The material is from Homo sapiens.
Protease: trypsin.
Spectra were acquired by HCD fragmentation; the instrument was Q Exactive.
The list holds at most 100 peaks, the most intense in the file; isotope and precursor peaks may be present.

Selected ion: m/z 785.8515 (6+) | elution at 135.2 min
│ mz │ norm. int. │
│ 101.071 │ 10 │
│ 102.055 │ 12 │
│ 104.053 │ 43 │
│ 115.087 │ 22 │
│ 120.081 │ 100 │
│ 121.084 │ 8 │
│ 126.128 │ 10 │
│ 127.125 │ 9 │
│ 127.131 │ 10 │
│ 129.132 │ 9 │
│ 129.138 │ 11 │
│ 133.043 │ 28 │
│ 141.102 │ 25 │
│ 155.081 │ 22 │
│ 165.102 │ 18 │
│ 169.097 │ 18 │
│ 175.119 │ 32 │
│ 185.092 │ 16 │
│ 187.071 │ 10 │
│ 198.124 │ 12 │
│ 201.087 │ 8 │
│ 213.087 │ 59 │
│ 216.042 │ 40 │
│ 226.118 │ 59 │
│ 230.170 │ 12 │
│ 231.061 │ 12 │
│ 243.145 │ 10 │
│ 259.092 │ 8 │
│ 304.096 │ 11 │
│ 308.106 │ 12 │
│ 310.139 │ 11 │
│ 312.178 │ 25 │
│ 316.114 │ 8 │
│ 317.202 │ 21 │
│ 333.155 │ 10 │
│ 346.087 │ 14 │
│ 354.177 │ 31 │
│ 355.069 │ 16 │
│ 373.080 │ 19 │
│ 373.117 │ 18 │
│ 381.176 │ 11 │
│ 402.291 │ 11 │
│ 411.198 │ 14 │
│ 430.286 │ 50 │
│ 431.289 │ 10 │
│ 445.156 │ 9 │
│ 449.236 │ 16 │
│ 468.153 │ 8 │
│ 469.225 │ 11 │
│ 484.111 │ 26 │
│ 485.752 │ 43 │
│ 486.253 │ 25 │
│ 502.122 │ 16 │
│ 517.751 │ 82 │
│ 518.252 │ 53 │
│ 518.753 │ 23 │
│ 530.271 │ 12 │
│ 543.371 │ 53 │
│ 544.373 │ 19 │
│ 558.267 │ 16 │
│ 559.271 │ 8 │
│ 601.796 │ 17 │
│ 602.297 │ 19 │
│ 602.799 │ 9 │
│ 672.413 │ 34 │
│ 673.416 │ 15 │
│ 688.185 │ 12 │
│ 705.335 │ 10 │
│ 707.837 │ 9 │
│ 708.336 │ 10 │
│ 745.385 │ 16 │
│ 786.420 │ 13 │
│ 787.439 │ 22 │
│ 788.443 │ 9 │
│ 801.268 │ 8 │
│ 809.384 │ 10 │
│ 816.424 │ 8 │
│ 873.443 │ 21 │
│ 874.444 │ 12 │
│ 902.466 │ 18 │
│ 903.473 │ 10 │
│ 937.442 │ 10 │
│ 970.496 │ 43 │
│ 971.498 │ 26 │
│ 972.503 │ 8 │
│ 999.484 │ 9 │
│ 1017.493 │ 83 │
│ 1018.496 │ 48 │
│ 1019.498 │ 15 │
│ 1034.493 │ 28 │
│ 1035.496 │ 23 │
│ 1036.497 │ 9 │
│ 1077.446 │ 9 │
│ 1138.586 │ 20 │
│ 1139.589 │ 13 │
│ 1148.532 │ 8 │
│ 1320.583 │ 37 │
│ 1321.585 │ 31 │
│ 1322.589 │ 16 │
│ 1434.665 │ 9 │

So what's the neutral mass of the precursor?
From (m/z − 1.00728) × 6 we get 4709.065 Da.

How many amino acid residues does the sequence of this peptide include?
It has 40 residues.

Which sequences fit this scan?
(tmt)-SLLEDDDMGDLVDAEEY(ph)LVPQQGFFC(cam)PDPAPGAGGM(ox)VHHR [0.99]

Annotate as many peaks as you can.
120.081 is imm(F), 1017.493 is b7, 517.751 is y10(2+), 213.087 is internal PD, 226.118 is internal PQ, 518.252 is y10(2+)+i, 543.371 is b3, 430.286 is b2, 1018.496 is b7+i, 970.496 is y10-CH4SO, 104.053 is imm(M), 485.752 is y10-CH4SO(2+), 216.042 is imm(Y(ph)), 1320.583 is b10, 672.413 is b4, 175.119 is y1, 354.177 is internal PQQ, 1321.585 is b10+i, 1034.493 is y10, 133.043 is imm(C(cam)), 971.498 is y10-CH4SO+i, 484.111 is internal EEY(ph)-H2O, 141.102 is internal PA-CO, 486.253 is y10-CH4SO(2+)+i, 312.178 is y2, 518.753 is y10(2+)+2i, 1035.496 is y10+i, 155.081 is internal PG, 873.443 is y9-CH4SO, 317.202 is b1, 1138.586 is y12-CH4SO, 373.080 is internal EY(ph), 544.373 is b3+i, 602.297 is y12(2+)+i, 169.097 is internal PA, 902.466 is b6, 373.117 is internal C(cam)PD, 601.796 is y12(2+), 745.385 is y7-CH4SO, 502.122 is internal EEY(ph), 355.069 is internal EY(ph)-H2O, 558.267 is internal PQQGF, 1322.589 is b10+2i, 449.236 is y3, 185.092 is internal PD-CO, 1019.498 is b7+2i, 673.416 is b4+i, 411.198 is internal PQQG, 346.087 is internal DDD, 1139.589 is y12-CH4SO+i, 102.055 is imm(E), 198.124 is internal PQ-CO, 874.444 is y9-CH4SO+i, 308.106 is internal FC(cam), 231.061 is internal DD, 230.170 is cleaved tag, 469.225 is y9(2+), 381.176 is internal PDPA, 310.139 is internal PDP, 304.096 is internal DMG, 402.291 is a2, 129.138 is reporter, 127.131 is reporter, 101.071 is imm(Q), 705.335 is internal PQQGFF, 431.289 is b2+i, 126.128 is reporter, 809.384 is y7, 187.071 is internal DA, 903.473 is b6+i, 333.155 is internal QGF, 708.336 is y14(2+)+i, 937.442 is y9, 129.132 is reporter, 127.125 is reporter, 445.156 is internal DAEE, 707.837 is y14(2+), 602.799 is y12(2+)+2i, 1036.497 is y10+2i, 999.484 is b7-H2O, 316.114 is internal DAE, 972.503 is y10-CH4SO+2i, 201.087 is internal AE, 559.271 is internal PQQGF+i, 816.424 is y8-CH4SO, 121.084 is imm(F)+i, 1148.532 is b8, 259.092 is internal EE

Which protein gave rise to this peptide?
Receptor tyrosine-protein kinase erbB-2 (ERBB2, P04626), residues 1007 to 1046.

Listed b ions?
b1, b2, b3, b4, b6, b7, b8 and b10.